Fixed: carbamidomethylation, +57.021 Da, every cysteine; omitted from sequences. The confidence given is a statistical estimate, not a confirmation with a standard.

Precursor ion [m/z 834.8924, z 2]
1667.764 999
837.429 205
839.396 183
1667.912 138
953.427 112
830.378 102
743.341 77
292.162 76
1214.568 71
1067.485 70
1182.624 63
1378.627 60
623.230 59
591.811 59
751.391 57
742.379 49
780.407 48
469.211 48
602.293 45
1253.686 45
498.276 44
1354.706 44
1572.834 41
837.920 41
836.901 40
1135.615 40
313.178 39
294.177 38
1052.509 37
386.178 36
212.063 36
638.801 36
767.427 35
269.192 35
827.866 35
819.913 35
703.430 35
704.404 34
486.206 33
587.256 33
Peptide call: KYYFNNPEDGFFK
Confidence: 99%
Alternative assignments: -
Formula: C81H105N17O22 | Theoretical neutral mass: 1667.7620 Da | Precursor mass error: +4.9 ppm | Explained intensity: 22% | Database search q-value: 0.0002 | Taxon: Mus musculus | Neutral mass: 1667.770 Da | Residues whose order the peaks leave open: K1-Y2, P7-D9, G10-F11, F12-K13
Annotation: 294.18 [y2], 498.28 [y4], 839.40 [y7], 953.43 [y8], 1067.49 [y9], 1214.57 [y10], 292.16 [b2], 602.29 [b4], 830.38 [b6]

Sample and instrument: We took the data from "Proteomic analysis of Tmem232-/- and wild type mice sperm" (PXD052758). The biological source of the sample is Mus musculus. Experimental condition: material: sperm from caudal epididymis; time: 8 weeks old; multiplexed genotypes: Tmem232 knockout and wild type. Digestion was done with trypsin. Acquired on timsTOF Pro. Fragment peaks have been charge-reduced to 1+ wherever their charge could be determined.